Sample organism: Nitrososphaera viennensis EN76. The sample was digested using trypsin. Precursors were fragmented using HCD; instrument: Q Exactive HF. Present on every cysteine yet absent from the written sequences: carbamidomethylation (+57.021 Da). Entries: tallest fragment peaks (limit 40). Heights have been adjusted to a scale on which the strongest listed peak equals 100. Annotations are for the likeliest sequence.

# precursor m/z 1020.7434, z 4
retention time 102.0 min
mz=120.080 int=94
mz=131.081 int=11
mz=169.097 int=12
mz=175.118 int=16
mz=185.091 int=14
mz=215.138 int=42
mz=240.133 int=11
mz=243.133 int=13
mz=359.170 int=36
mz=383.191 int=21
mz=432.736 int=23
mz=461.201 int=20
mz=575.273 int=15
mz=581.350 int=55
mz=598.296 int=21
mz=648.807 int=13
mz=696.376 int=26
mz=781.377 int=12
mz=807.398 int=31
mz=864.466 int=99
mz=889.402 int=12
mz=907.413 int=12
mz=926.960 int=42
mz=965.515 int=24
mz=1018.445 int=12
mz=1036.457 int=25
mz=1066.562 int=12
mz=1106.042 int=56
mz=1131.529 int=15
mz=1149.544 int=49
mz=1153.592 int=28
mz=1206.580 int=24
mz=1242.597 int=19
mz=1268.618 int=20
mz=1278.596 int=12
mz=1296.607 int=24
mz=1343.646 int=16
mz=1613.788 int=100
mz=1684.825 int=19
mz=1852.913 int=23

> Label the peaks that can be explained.
y1 = 175.12, y5 = 581.35, y6 = 696.38, y8 = 864.47, y8++ = 432.74, y9 = 965.52, y10 = 1066.56, y11 = 1153.59, y12 = 1268.62, y15 = 1613.79, y15++ = 807.40, y16 = 1684.83, y18 = 1852.91, y18++ = 926.96, y21++ = 1106.04, y23++ = 1206.58, b2 = 243.13, b9 = 907.41, b10 = 1036.46, b11 = 1149.54, b12 = 1296.61, b4-H2O = 383.19, b9-H2O = 889.40, b10-H2O = 1018.45, b11-H2O = 1131.53, b12-H2O = 1278.60, a2 = 215.14, internal PA = 169.10, internal SP = 185.09, internal PAA = 240.13, internal PFN = 359.17, internal PTFD = 461.20, internal PFNPAA = 598.30, imm(F) = 120.08

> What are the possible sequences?
EIGTSSGQFELFVTTANSPFNPAAPTFDSTTPAN(+0.98)AHVVR
P(correct): 0.98

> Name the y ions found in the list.
y1, y5, y6, y8, y9, y10, y11, y12, y15, y16, y18, y21 and y23.

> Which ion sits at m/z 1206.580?
m/z 1206.580 is y23++: the last 23 residues (NSPFNPAAPTFDSTTPANAHVVR), charge 2+.

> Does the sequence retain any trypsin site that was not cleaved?
No site was missed.